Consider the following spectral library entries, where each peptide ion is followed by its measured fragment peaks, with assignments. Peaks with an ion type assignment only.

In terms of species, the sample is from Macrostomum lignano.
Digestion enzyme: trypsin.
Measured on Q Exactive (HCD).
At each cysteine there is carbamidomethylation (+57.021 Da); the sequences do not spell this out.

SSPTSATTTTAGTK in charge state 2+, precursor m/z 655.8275
101.072,5% <int(AG-CO)>
129.066,9% <int(AG)>
129.102,11% <y(1)-H2O>
130.087,6% <y(1)-NH3>
147.077,24% <a(2)>
147.113,10% <y(1)>
171.113,60% <int(PT-CO)>
175.072,16% <b(2)>
181.097,17% <int(PT-H2O)>
199.108,58% <int(PT)>
248.161,5% <y(2)>
254.114,6% <b(3)-H2O>
268.129,28% <int(SPT-H2O)>
286.140,13% <int(SPT)>
305.182,19% <y(3)>
355.162,5% <b(4)-H2O>
357.176,9% <int(PTSA)>
373.172,5% <b(4)>
376.219,16% <y(4)>
442.194,2% <b(5)-H2O>
458.224,5% <int(PTSAT)>
460.739,12% <y(10)-H2O++>
477.267,14% <y(5)>
511.260,2% <y(11)-H2O++>
559.789,21% <y(12)-H2O++>
568.794,70% <y(12)++>
578.315,14% <y(6)>
679.363,31% <y(7)>
762.400,3% <y(8)-H2O>
780.411,57% <y(8)>
833.437,2% <y(9)-H2O>
851.449,37% <y(9)>
920.472,16% <y(10)-H2O>
938.481,100% <y(10)>
1021.517,10% <y(11)-H2O>
1039.528,57% <y(11)>
1118.564,2% <y(12)-H2O>
1136.581,18% <y(12)>
ID confidence: 0.99

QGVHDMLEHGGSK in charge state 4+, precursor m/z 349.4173
101.072,4% <a(1)>
102.056,9% <immonium E>
104.054,5% <immonium M>
110.072,100% <immonium H>
129.103,45% <y(1)-H2O>
130.086,18% <y(1)-NH3>
147.113,20% <y(1)>
158.093,2% <a(2)>
168.077,5% <b(2)-H2O>
169.061,2% <b(2)-NH3>
195.088,6% <int(HG)>
202.082,2% <int(GGS)>
202.606,5% <b(4)-H2O++>
216.135,2% <y(2)-H2O>
219.080,5% <int(DM-CO)>
234.145,4% <y(2)>
243.126,2% <y(5)++>
247.074,4% <int(DM)>
249.098,6% <int(EH-H2O)>
253.094,7% <int(HD)>
260.120,4% <b(5)-H2O++>
267.109,2% <int(EH)>
267.146,2% <b(3)-H2O>
291.166,5% <y(3)>
298.643,2% <y(6)-H2O++>
330.176,1% <y(4)-H2O>
339.141,1% <int(HGGS)>
352.160,1% <int(VHD)>
364.190,2% <y(7)++>
384.135,2% <int(HDM)>
405.187,7% <b(4)-NH3>
467.239,2% <y(5)-H2O>
485.246,10% <y(5)>
519.231,2% <b(5)-H2O>
520.216,21% <b(5)-NH3>
544.235,1% <b(10)-NH3++>
614.291,4% <y(6)>
650.272,1% <b(6)-H2O>
651.257,7% <b(6)-NH3>
727.378,2% <y(7)>
764.336,2% <b(7)-NH3>
ID confidence: 0.99

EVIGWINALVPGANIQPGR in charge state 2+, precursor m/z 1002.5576
102.055,2% <a(1)>
159.092,15% <immonium W>
171.113,2% <int(IG)>
175.119,5% <y(1)>
185.165,1% <int(VI-CO)>
186.088,2% <int(NA)>
201.124,10% <a(2)>
211.108,2% <b(2)-H2O>
213.160,1% <int(VI)>
216.113,3% <int(GW-CO)>
226.119,1% <int(QP)>
228.135,2% <int(IN)>
229.119,11% <b(2)>
244.108,11% <int(GW)>
299.172,7% <int(INA)>
312.170,3% <y(3)-NH3>
324.192,3% <b(3)-H2O>
329.194,21% <y(3)>
340.162,1% <int(PGAN)>
342.203,3% <b(3)>
356.195,1% <int(NIQ)>
357.193,10% <int(IGW)>
381.214,5% <b(4)-H2O>
398.241,2% <int(NALV)>
399.224,6% <b(4)>
412.256,1% <int(INAL)>
440.226,2% <y(4)-NH3>
453.245,3% <int(NIQP)>
457.253,4% <y(4)>
470.275,2% <int(IGWI)>
485.251,2% <int(WINA)>
557.310,8% <a(5)>
567.292,7% <b(5)-H2O>
570.337,2% <y(5)>
581.306,5% <int(PGANIQ)>
585.304,8% <b(5)>
670.396,1% <a(6)>
680.376,3% <b(6)-H2O>
684.379,3% <y(6)>
698.388,3% <b(6)>
812.435,3% <b(7)>
865.458,4% <b(8)-H2O>
883.467,4% <b(8)>
892.464,4% <y(9)-NH3>
909.492,100% <y(9)>
979.528,1% <b(9)-NH3>
996.552,2% <b(9)>
1008.560,22% <y(10)>
1121.645,16% <y(11)>
1192.681,8% <b(11)>
1289.701,2% <y(13)-NH3>
1306.725,24% <y(13)>
1419.808,12% <y(14)>
1662.915,3% <y(16)>
ID confidence: 0.99

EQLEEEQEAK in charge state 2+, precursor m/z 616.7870
101.071,3% <immonium Q>
102.056,32% <a(1)>
129.102,11% <y(1)-H2O>
130.086,5% <y(1)-NH3>
147.113,19% <y(1)>
215.140,8% <int(LE-CO)>
218.150,20% <y(2)>
240.098,100% <b(2)-H2O>
241.082,28% <b(2)-NH3>
243.134,18% <int(LE)>
258.109,40% <b(2)>
259.093,5% <int(EE)>
329.181,9% <y(3)-H2O>
347.193,11% <y(3)>
353.182,26% <b(3)-H2O>
354.166,4% <b(3)-NH3>
369.141,16% <int(EEQ-H2O)>
372.177,3% <int(LEE)>
387.151,5% <int(EEQ)>
457.242,5% <y(4)-H2O>
458.225,12% <y(4)-NH3>
475.251,17% <y(4)>
482.227,3% <b(4)-H2O>
543.259,5% <y(9)-H2O++>
586.287,4% <y(5)-H2O>
604.295,18% <y(5)>
715.326,6% <y(6)-H2O>
733.338,39% <y(6)>
844.374,17% <y(7)-H2O>
862.380,49% <y(7)>
975.467,45% <y(8)>
ID confidence: 0.99

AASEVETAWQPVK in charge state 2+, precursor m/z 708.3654
101.072,5% <immonium Q>
102.056,8% <immonium E>
115.087,22% <a(2)>
129.103,49% <y(1)-H2O>
130.086,12% <y(1)-NH3>
131.082,4% <int(AS-CO)>
141.066,4% <int(AS-H2O)>
143.082,39% <b(2)>
147.113,32% <y(1)>
159.077,7% <int(AS)>
159.092,9% <immonium W>
169.134,16% <int(PV-CO)>
189.087,12% <int(SE-CO)>
197.129,17% <int(PV)>
199.072,17% <int(SE-H2O)>
201.124,10% <int(EV-CO)>
212.103,20% <b(3)-H2O>
217.082,44% <int(SE)>
226.119,4% <int(QP)>
229.119,11% <int(EV)>
230.114,19% <b(3)>
246.181,7% <y(2)>
258.124,4% <int(AW)>
270.109,10% <int(ASE-H2O)>
288.119,6% <int(ASE)>
298.140,7% <int(SEV-H2O)>
302.134,5% <int(ETA)>
315.145,11% <int(WQ)>
316.150,17% <int(SEV)>
325.187,10% <int(QPV)>
325.222,4% <y(3)-H2O>
331.161,5% <a(4)>
341.146,30% <b(4)-H2O>
343.234,100% <y(3)>
359.155,19% <b(4)>
387.187,7% <int(ASEV)>
430.229,6% <a(5)>
440.215,7% <b(5)-H2O>
453.282,12% <y(4)-H2O>
454.266,19% <y(4)-NH3>
458.225,5% <b(5)>
471.293,10% <y(4)>
488.212,5% <int(ETAW)>
657.373,19% <y(5)>
728.410,19% <y(6)>
741.341,4% <b(8)-H2O>
829.458,35% <y(7)>
940.490,8% <y(8)-H2O>
958.501,53% <y(8)>
1057.569,27% <y(9)>
1186.609,5% <y(10)>
1273.645,8% <y(11)>
ID confidence: 0.99